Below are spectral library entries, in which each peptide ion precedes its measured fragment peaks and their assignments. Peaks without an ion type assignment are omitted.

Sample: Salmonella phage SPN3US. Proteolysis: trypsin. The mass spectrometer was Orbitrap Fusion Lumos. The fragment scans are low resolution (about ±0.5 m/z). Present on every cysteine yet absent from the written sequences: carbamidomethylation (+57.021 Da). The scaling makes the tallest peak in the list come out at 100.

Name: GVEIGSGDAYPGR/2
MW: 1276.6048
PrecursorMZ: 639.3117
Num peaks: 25
129.2 54 a2
136.2 8 imm(Y)
157.1 58 b2
175.2 13 y1
215.2 18 y2-17
258.2 5 a3
286.2 43 b3
312.2 17 y3-17
329.3 43 y3
371.3 5 a4
492.3 14 y4
545.3 4 y5-18
563.3 37 y5
564.4 4 y5 iso1
630.3 9 precursor-18^2+
678.3 8 y6
715.3 4 b8
735.3 22 y7
822.4 28 y8
861.4 7 y9-18
879.4 100 y9
880.4 11 y9 iso1
992.5 27 y10
993.4 4 y10 iso1
1121.5 9 y11
Estimated confidence: 99%